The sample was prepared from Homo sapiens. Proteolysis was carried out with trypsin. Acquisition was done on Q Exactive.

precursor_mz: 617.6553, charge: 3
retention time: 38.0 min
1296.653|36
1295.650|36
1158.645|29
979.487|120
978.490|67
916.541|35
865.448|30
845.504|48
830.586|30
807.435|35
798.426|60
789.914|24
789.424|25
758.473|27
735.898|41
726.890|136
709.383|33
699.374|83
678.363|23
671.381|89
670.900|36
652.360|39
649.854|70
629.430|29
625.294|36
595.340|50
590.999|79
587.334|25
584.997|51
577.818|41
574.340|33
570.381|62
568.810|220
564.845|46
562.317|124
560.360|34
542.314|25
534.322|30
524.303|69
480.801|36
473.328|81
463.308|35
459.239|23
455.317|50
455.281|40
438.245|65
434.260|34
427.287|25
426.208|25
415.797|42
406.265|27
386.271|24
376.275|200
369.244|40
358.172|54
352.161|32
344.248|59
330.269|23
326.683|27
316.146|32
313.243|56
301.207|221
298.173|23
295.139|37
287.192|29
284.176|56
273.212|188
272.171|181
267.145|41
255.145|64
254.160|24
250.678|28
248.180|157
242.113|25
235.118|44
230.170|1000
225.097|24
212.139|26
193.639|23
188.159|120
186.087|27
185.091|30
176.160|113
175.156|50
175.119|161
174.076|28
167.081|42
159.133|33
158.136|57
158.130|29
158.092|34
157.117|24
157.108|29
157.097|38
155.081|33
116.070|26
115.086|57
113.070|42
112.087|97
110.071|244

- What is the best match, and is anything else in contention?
  * [TMT6plex]-APGS[Phospho]AGGQASEK[TMT6plex]PR (99%)

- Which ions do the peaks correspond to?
  112.087 is R-NH3 immonium, 157.108 is y1-H2O, 158.092 is y1-NH3, 175.119 is y1, 186.087 is int(AGG), 230.170 is whole tag, 254.160 is y2-H2O, 255.145 is y2-NH3, 272.171 is y2, 273.212 is a1, 301.207 is b1, 427.287 is a3, 455.281 is b3, 524.303 is b4-H3PO4, 542.314 is y8-H2O^2+, 574.340 is int(SEK[TMT6plex]), 584.997 is precursor-H3PO4^3+, 595.340 is b5-H3PO4, 629.430 is y3, 649.854 is y11-H3PO4^2+, 652.360 is b6-H3PO4, 678.363 is y12-H3PO4^2+, 709.383 is b7-H3PO4, 726.890 is y13-H3PO4^2+, 758.473 is y4, 845.504 is y5, 916.541 is y6, 1158.645 is y9

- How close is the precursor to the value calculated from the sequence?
  From the calculated m/z, 617.6557, an error of -0.7 ppm follows.

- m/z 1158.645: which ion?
  m/z 1158.645: y9, the last 9 residues (GGQASEKPR), charge 1+.

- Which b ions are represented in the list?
  b1 and b3.

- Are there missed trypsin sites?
  Missed sites: 0.